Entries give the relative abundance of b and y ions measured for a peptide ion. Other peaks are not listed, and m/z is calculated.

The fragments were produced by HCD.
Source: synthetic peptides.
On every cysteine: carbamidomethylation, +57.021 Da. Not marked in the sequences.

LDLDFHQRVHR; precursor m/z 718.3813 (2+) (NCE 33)
mz:175.1190 RelativeIntensity:47 id:y1,
mz:229.1183 RelativeIntensity:6 id:b2,
mz:312.1779 RelativeIntensity:6 id:y2,
mz:411.2463 RelativeIntensity:5 id:y3,
mz:416.7361 RelativeIntensity:5 id:y6^2+,
mz:457.2293 RelativeIntensity:4 id:b4,
mz:490.2703 RelativeIntensity:88 id:y7^2+,
mz:513.2618 RelativeIntensity:1 id:b8^2+,
mz:547.7838 RelativeIntensity:4 id:y8^2+,
mz:567.3474 RelativeIntensity:1 id:y4,
mz:604.3258 RelativeIntensity:100 id:y9^2+,
mz:631.3254 RelativeIntensity:3 id:b10^2+,
mz:661.8392 RelativeIntensity:3 id:y10^2+,
mz:741.3566 RelativeIntensity:3 id:b6,
mz:869.4152 RelativeIntensity:2 id:b7,
mz:1025.5164 RelativeIntensity:3 id:b8,
mz:1124.5847 RelativeIntensity:3 id:b9,
mz:1261.6437 RelativeIntensity:14 id:b10

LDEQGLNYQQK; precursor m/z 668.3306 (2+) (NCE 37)
mz:147.1128 RelativeIntensity:22 id:y1,
mz:229.1183 RelativeIntensity:100 id:b2,
mz:275.1714 RelativeIntensity:34 id:y2,
mz:358.1609 RelativeIntensity:22 id:b3,
mz:403.2299 RelativeIntensity:22 id:y3,
mz:486.2195 RelativeIntensity:2 id:b4,
mz:543.2409 RelativeIntensity:7 id:b5,
mz:566.2933 RelativeIntensity:41 id:y4,
mz:680.3362 RelativeIntensity:40 id:y5,
mz:793.4203 RelativeIntensity:11 id:y6,
mz:850.4418 RelativeIntensity:46 id:y7,
mz:978.5003 RelativeIntensity:4 id:y8,
mz:1107.5430 RelativeIntensity:4 id:y9,
mz:1222.5698 RelativeIntensity:5 id:y10

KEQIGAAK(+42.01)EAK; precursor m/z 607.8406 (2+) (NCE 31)
mz:147.1128 RelativeIntensity:17 id:y1,
mz:218.1499 RelativeIntensity:36 id:y2,
mz:258.1448 RelativeIntensity:15 id:b2,
mz:347.1925 RelativeIntensity:12 id:y3,
mz:358.7005 RelativeIntensity:1 id:y7^2+,
mz:386.2034 RelativeIntensity:16 id:b3,
mz:415.2425 RelativeIntensity:1 id:y8^2+,
mz:434.7480 RelativeIntensity:5 id:b8^2+,
mz:479.2718 RelativeIntensity:2 id:y9^2+,
mz:499.2875 RelativeIntensity:18 id:b4,
mz:517.2980 RelativeIntensity:17 id:y4,
mz:556.3090 RelativeIntensity:3 id:b5,
mz:588.3351 RelativeIntensity:21 id:y5,
mz:627.3461 RelativeIntensity:7 id:b6,
mz:659.3723 RelativeIntensity:14 id:y6,
mz:698.3832 RelativeIntensity:9 id:b7,
mz:716.3937 RelativeIntensity:100 id:y7,
mz:829.4778 RelativeIntensity:41 id:y8,
mz:868.4887 RelativeIntensity:7 id:b8,
mz:957.5364 RelativeIntensity:33 id:y9,
mz:997.5313 RelativeIntensity:14 id:b9,
mz:1068.5684 RelativeIntensity:13 id:b10,
mz:1086.5790 RelativeIntensity:42 id:y10

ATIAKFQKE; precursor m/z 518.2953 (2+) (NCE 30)
mz:148.0604 RelativeIntensity:13 id:y1,
mz:173.0921 RelativeIntensity:51 id:b2,
mz:276.1554 RelativeIntensity:29 id:y2,
mz:286.1761 RelativeIntensity:16 id:b3,
mz:340.1923 RelativeIntensity:9 id:y5^2+,
mz:357.2133 RelativeIntensity:15 id:b4,
mz:375.7109 RelativeIntensity:8 id:y6^2+,
mz:404.2140 RelativeIntensity:8 id:y3,
mz:432.2529 RelativeIntensity:59 id:y7^2+,
mz:482.7767 RelativeIntensity:40 id:y8^2+,
mz:551.2824 RelativeIntensity:18 id:y4,
mz:679.3774 RelativeIntensity:38 id:y5,
mz:750.4145 RelativeIntensity:100 id:y6,
mz:760.4352 RelativeIntensity:21 id:b7,
mz:863.4985 RelativeIntensity:61 id:y7